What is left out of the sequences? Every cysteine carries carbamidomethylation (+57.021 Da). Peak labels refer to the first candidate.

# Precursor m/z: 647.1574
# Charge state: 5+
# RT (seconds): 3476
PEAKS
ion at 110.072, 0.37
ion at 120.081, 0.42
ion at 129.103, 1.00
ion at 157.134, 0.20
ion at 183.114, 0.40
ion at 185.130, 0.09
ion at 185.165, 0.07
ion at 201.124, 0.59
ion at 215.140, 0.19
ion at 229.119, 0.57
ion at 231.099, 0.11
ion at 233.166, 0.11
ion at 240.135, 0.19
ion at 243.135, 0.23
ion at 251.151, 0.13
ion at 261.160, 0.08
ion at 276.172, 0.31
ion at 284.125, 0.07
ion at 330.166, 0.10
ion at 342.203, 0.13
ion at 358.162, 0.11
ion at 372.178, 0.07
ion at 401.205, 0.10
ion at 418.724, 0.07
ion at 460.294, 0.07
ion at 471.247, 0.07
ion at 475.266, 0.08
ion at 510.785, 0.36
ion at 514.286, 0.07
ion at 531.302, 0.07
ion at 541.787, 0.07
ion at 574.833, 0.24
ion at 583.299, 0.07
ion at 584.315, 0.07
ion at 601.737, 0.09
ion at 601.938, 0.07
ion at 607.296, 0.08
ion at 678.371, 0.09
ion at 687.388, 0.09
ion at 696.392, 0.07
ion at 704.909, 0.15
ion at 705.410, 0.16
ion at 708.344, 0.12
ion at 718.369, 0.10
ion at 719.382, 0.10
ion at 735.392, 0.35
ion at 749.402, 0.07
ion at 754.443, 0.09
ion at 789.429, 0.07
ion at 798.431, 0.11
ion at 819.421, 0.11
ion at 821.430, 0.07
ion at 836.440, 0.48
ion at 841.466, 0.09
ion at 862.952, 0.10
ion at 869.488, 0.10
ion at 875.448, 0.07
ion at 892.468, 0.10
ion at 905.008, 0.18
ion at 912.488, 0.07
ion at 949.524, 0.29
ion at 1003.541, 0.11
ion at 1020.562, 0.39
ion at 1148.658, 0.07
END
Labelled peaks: 261.160 (y(2) +NK), 531.302 (y(4) +RN), 678.371 (y(5) +F), 735.392 (y(6) +G), 836.440 (y(7) +T), 418.724 (y(7)^2), 949.524 (y(8) +L), 475.266 (y(8)^2), 1020.562 (y(9) +A), 510.785 (y(9)^2), 1148.658 (y(10) +K), 574.833 (y(10)^2), 704.909 (y(12)^2 +IF), 754.443 (y(13)^2 +V), 869.488 (y(15)^2 +TE), 905.008 (y(16)^2 +A), 229.119 (b(2) +LD), 342.203 (b(3) +L), 471.247 (b(4) +E), 841.466 (b(7) +EKL), 798.431 (b(14)^2), 862.952 (b(15)^2 +E), 912.488 (b(16)^2 +V), 129.103 (y(1)-H2O), 718.369 (y(6)-NH3), 819.421 (y(7)-NH3), 1003.541 (y(9)-NH3), 696.392 (y(12)-NH3^2), 789.429 (b(14)-H2O^2), 201.124 (a(2)), 157.134 (internal LA-CO), 185.130 (internal LA), 215.140 (internal LT), 231.099 (internal TE), 243.135 (internal LE), 251.151 (internal HL), 276.172 (internal FK), 330.166 (internal TEV), 358.162 (internal DLE), 372.178 (internal LEE), 401.205 (internal ATEV), 460.294 (internal IFKA), 110.072 (imm. H), 120.081 (imm. F), 705.410 (y(12)^2 M+1)
First choice: LDLEEKLFGQHLATEVIFKALTGFRNNK (confident, 99%)
Mods: none
Calculated monoisotopic mass: 3230.7452 Da
Share of listed intensity explained: 82%
Backbone bonds with an ion: 17 of 27
Measured neutral mass: 3230.751 Da

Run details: Species: Homo sapiens. The enzyme used for digestion was trypsin. Dissociation method: HCD.